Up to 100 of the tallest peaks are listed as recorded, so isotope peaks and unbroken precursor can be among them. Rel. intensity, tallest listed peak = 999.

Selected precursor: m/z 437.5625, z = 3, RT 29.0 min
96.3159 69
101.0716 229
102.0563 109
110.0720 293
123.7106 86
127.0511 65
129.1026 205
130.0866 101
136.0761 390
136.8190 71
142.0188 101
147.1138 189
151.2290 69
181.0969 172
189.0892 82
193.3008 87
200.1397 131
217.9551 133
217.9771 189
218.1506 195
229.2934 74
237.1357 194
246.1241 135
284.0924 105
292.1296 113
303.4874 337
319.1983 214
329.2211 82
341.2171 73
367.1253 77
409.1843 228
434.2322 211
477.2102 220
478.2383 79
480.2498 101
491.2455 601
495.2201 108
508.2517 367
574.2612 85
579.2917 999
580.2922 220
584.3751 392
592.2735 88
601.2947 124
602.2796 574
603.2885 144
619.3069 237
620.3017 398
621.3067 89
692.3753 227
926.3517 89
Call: GDVHVAIQGDTAK
Chance of being right: 99%
PTMs: none
Chemical formula: C55H91N17O20
Monoisotopic mass: 1309.6626 Da
Explained intensity: 58%
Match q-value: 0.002
Protein's organism: Drosophila melanogaster
Neutral mass: 1309.666 Da
Order taken from the database: G1-H4
Ions assigned: 579.2917 -> b6; 491.2455 -> y5; 602.2796 -> y6-NH3; 508.2517 -> b5; 110.0720 -> immonium H; 619.3069 -> y6; 101.0716 -> immonium Q; 409.1843 -> b4; 692.3753 -> b7; 580.2922 -> b6 isotope; 319.1983 -> y3; 434.2322 -> y4; 129.1026 -> y1-H2O; 218.1506 -> y2; 237.1357 -> internal VH; 147.1138 -> y1; 603.2885 -> y6-NH3 isotope; 246.1241 -> y5^2+; 200.1397 -> y2-H2O; 601.2947 -> y6-H2O; 130.0866 -> y1-NH3

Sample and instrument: The specimen is from Drosophila melanogaster. Experimental condition: material: cultured cells; medium: Schneider's Drosophila medium; time: 48 h. Digestion was done with trypsin. How were the spectra acquired? On Q Exactive HF, using HCD.